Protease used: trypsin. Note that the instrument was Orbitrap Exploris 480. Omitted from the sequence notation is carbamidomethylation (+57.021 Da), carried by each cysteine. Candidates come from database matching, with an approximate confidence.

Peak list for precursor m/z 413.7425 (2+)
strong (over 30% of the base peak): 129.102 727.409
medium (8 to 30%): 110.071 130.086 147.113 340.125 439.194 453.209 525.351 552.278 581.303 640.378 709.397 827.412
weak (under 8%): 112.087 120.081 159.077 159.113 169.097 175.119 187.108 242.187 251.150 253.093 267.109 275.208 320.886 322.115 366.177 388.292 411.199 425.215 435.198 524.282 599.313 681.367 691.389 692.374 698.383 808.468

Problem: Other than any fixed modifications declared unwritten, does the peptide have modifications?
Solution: No.

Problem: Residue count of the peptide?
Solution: 7 amino acid residues.

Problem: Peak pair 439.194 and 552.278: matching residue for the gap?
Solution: The observed gap, 113.084, agrees with the residue mass of leucine or isoleucine (L/I), 113.084.

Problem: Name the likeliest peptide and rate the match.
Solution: VSDHLKK
Estimated confidence: very high
Close rivals: none

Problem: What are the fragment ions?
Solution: 110.071 Imm-H | 129.102 y1-H2O | 130.086 y1-NH3 | 147.113 y1 | 159.113 a2 | 169.097 b2-H2O | 187.108 b2 | 242.187 internal-LK | 251.150 internal-HL | 253.093 internal-DH | 275.208 y2 | 322.115 internal-SDH-H2O | 340.125 internal-SDH | 366.177 internal-DHL | 388.292 y3 | 411.199 a4 | 439.194 b4 | 453.209 internal-SDHL | 524.282 a5 | 525.351 y4 | 552.278 b5 | 640.378 y5 | 709.397 y6-H2O | 727.409 y6

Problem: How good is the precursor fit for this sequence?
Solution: Calculated m/z 413.7427 implies an error of -0.5 ppm.

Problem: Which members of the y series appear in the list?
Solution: y1, y2, y3, y4, y5 and y6.

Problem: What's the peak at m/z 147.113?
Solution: The peak at m/z 147.113 belongs to y1, i.e. the last residue (K), charge 1+.